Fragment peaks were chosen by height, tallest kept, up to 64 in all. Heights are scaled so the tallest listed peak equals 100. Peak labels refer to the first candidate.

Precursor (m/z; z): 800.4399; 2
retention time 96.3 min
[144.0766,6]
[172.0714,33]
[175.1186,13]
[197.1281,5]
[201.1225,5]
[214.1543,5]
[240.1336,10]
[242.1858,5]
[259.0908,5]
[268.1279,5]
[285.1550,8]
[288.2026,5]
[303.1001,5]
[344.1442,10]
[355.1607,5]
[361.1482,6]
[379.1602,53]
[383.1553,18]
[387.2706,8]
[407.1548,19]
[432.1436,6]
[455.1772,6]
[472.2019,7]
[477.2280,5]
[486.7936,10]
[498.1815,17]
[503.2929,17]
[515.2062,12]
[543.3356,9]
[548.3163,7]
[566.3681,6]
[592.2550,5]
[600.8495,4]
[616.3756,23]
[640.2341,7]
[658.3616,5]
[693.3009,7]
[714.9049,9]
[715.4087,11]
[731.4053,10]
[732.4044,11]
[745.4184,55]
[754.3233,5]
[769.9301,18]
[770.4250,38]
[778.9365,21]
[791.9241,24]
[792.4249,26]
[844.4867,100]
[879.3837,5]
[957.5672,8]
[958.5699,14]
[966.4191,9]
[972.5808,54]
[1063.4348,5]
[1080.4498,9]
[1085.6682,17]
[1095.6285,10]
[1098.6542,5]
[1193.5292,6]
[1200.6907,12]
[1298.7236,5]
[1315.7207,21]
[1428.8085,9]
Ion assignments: 144.0766: a1 | 172.0714: b1 | 175.1186: y1 | 201.1225: internal-LS | 242.1858: internal-LK | 268.1279: b2-NH3 | 285.1550: b2 | 288.2026: y2 | 344.1442: internal-LDD | 383.1553: b3-NH3 | 486.7936: y8²⁺ | 498.1815: b4-NH3 | 503.2929: y4 | 515.2062: b4 | 543.3356: y9²⁺ | 600.8495: y10²⁺ | 616.3756: y5 | 658.3616: y11²⁺ | 714.9049: y12²⁺ | 715.4087: y12²⁺ iso1 | 745.4184: y6 | 791.9241: prec-NH3²⁺ | 792.4249: prec-NH3²⁺ iso1 | 844.4867: y7 | 972.5808: y8 | 1085.6682: y9 | 1200.6907: y10 | 1315.7207: y11 | 1428.8085: y12
Match: [Carbamyl]-QLDDLKVELSQLR [weak]
Observed mass: 1598.865 Da

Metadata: This sample is of Rattus norvegicus origin. Recorded for this sample: material: beta cell line (insulinoma cells); extract: anti-FLAG co-immunoprecipitate, on-bead tryptic digest. Digestion was done with trypsin. Spectra were recorded on Q Exactive using HCD fragmentation.